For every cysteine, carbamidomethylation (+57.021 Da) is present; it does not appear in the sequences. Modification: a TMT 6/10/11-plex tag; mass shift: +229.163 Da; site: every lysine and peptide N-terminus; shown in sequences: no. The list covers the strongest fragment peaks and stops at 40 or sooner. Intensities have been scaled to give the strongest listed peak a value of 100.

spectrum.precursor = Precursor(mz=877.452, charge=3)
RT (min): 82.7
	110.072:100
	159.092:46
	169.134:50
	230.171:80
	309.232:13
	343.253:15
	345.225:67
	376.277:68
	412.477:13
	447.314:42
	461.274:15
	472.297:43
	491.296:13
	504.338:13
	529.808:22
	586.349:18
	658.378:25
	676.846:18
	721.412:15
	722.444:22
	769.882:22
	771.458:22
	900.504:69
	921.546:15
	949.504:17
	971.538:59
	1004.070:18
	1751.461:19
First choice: IEWLEAHQDADLEEFQAK [very strong, 99%]
Formula: C113[13C]8H182N26[15N]2O37; Theoretical neutral mass: 2629.3430 Da; Explained intensity: 63%; Cleavages seen: 9 of 17; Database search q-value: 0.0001; Source protein: Endoplasmic reticulum chaperone BIP (hspa5, Q7SZD3); Species: Danio rerio
Labelled peaks: 376.277 = y1; 447.314 = y2; 722.444 = y4; 343.253 = b1; 472.297 = b2; 658.378 = b3; 771.458 = b4; 900.504 = b5; 971.538 = b6; 110.072 = imm(H); 159.092 = imm(W); 230.171 = intact tag

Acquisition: Species: Danio rerio. The sample: material: liver; time: 21 days exposure. The protease here was trypsin. Tandem mass spectra were obtained on Q Exactive.